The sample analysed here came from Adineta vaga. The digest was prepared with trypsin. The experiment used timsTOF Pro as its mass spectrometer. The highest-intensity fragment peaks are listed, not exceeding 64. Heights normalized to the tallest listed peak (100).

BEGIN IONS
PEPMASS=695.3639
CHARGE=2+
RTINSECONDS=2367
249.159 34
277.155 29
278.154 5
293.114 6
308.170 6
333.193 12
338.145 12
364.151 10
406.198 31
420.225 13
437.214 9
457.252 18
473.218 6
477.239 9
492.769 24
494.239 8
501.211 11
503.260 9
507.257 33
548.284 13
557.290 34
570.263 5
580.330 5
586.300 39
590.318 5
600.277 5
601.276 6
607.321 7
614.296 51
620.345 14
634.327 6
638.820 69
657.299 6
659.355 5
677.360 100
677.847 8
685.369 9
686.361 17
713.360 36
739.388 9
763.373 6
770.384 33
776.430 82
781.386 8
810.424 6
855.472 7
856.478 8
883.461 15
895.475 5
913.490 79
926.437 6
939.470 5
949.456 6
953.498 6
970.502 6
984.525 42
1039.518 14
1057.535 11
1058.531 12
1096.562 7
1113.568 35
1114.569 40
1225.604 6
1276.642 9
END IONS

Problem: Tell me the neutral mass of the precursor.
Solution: That works out to 1388.713 Da: (m/z − 1.00728) × 2.

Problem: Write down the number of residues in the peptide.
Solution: The peptide has 12 residues.

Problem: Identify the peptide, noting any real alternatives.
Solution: IYEAHVGISSWK, 99%

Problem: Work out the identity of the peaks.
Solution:
249.159 a2+
277.155 b2+
293.114 internal YE
308.170 internal AHV
333.193 y2+
338.145 internal EAH
364.151 internal YEA
406.198 b3+
420.225 y3+
437.214 internal EAHV
457.252 y8++
477.239 b4+
492.769 y9++
501.211 internal YEAH
507.257 y4+
548.284 y10-H2O++
557.290 y10++
586.300 a5+
614.296 b5+
620.345 y5+
638.820 y11++
659.355 y6-H2O+
677.360 y6+
685.369 a6+
686.361 p-H2O++
713.360 b6+
770.384 b7+
776.430 y7+
855.472 a8+
883.461 b8+
895.475 y8-H2O+
913.490 y8+
970.502 b9+
984.525 y9+
1039.518 b10-H2O+
1057.535 b10+
1058.531 b10+ iso1
1113.568 y10+
1114.569 y10+ iso1
1225.604 b11-H2O+
1276.642 y11+

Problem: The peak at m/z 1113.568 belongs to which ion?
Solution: Peak m/z 1113.568 -> y10+: the last 10 residues (EAHVGISSWK), charge 1+.

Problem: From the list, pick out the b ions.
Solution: b2, b3, b4, b5, b6, b7, b8, b9 and b10.

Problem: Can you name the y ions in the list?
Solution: y2, y3, y4, y5, y6, y7, y8, y9, y10 and y11.